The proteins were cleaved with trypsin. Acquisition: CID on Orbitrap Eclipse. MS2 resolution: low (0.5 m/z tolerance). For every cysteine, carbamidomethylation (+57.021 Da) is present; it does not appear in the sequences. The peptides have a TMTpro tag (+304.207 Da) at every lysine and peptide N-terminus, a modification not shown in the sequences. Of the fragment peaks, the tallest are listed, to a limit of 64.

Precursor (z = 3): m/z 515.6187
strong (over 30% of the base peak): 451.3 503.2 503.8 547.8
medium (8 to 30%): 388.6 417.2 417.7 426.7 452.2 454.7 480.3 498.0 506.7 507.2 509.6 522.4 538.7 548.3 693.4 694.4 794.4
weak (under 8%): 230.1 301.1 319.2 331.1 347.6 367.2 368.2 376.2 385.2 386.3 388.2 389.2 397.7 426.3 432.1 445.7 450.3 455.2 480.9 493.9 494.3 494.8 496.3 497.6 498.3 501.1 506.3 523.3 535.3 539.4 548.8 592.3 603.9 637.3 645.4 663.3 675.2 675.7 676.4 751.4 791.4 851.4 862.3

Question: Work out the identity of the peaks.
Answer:
y1 +K 451.3
y2 +A 522.4
y3 +D 637.3
y4 +G 694.4
y5 +G 751.4
y5^2 376.2
b3 +ESA 592.3
b4 +T 693.4
b5 +T 794.4
b5^2 397.7
b6 +G 851.4
b7^2 +G 454.7
b9^2 +DA 547.8
b5-H2O^2 388.6
b6-H2O^2 417.2
b9-H2O^2 538.7
y6^2 or b6^2 426.7
b8-H2O^2 or b2-H2O 503.2
parent-H2O^3 509.6
y1+i 452.2
y2+i 523.3

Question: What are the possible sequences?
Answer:
1. ESATTGGDAK | secure

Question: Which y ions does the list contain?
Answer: y1, y2, y3, y4 and y5.